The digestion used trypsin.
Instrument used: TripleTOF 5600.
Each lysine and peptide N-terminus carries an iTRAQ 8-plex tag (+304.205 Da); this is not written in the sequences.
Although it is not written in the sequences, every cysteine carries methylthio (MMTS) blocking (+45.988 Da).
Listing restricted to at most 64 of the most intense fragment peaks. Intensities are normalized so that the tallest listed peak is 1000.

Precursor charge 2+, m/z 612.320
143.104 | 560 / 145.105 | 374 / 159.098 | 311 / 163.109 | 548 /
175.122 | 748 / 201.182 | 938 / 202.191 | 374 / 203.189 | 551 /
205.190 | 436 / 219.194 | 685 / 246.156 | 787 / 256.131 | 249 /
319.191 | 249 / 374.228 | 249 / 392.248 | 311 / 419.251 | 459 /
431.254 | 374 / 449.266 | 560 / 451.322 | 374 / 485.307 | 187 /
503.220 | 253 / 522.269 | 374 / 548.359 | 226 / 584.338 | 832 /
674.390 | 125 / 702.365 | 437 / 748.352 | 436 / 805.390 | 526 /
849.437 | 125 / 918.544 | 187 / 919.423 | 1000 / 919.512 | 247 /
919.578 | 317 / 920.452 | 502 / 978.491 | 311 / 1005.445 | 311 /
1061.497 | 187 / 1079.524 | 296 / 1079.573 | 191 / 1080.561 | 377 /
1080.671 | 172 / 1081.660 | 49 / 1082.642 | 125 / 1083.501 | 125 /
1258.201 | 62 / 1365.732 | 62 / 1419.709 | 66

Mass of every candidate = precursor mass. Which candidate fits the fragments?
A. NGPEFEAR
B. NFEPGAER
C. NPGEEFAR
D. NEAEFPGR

Candidate A.

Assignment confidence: confident, 99%
Fragment ions: 175.122 [y1+], 246.156 [y2+], 419.251 [b1+], 522.269 [y4+], 702.365 [b4+], 748.352 [y6+], 805.390 [y7+], 849.437 [b5+], 978.491 [b6+]